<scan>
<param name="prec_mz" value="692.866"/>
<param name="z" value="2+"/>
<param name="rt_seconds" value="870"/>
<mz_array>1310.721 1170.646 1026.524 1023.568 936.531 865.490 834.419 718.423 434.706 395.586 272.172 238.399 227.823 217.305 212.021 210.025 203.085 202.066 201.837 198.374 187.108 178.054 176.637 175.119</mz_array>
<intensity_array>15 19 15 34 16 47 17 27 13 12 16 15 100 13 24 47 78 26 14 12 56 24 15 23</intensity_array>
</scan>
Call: DVFSAFGLYLPR 0.99
Mods: none; Elemental formula: C67H97N15O17; Intensity explained: 35%; Backbone bonds with an ion: 7 of 11; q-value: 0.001; Order not shown by the fragments: D1-V2, G7-L10
Ions assigned:
- 187.108: a(2)+
- 865.490: y(7)+
- 1023.568: y(9)+
- 718.423: y(6)+
- 175.119: y(1)+
- 1170.646: y(10)+
- 272.172: y(2)+
- 936.531: y(8)+

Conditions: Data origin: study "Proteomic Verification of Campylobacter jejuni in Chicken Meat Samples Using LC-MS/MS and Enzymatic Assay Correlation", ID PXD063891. The sample was taken from Campylobacter jejuni. Digestion enzyme: trypsin. The peptides were measured on Orbitrap Exploris 240.